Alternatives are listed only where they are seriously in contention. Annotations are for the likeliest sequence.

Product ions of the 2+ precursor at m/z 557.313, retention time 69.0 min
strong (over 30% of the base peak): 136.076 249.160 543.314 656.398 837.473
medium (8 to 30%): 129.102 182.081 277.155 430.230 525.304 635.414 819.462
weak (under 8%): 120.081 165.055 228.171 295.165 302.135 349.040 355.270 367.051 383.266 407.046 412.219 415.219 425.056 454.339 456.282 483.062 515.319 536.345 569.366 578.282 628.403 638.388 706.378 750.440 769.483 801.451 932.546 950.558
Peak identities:
* 249.160 = a(2)+
* 136.076 = Imm-Y
* 837.473 = y(7)+
* 277.155 = b(2)+
* 819.462 = b(7)+
* 182.081 = y(1)+
* 430.230 = int. SDVK
* 635.414 = y(5)+
* 536.345 = y(4)+
* 302.135 = int. SDV
* 228.171 = int. VK
* 932.546 = b(8)+
* 355.270 = int. KLL
* 950.558 = y(8)+
* 750.440 = y(6)+
* 801.451 = b(7)-H2O+
* 295.165 = y(2)+
* 454.339 = int. VKLL
* 456.282 = int. DVKL
* 415.219 = int. ISDV
* 706.378 = b(6)+
* 578.282 = b(5)+
Peptide call: YISDVKLLY - 99%
PTMs: none; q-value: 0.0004; Source protein: Coagulation factor XIII B chain (F13B, P05160); Taxon: Homo sapiens; Precursor neutral mass: 1112.611 Da

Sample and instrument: Source organism: Homo sapiens. Experimental condition: extract: HLA-I bound peptides (immunoprecipitation). Keep in mind that nobody digested this sample with a protease before measuring it. Acquisition: HCD on Orbitrap Fusion Lumos.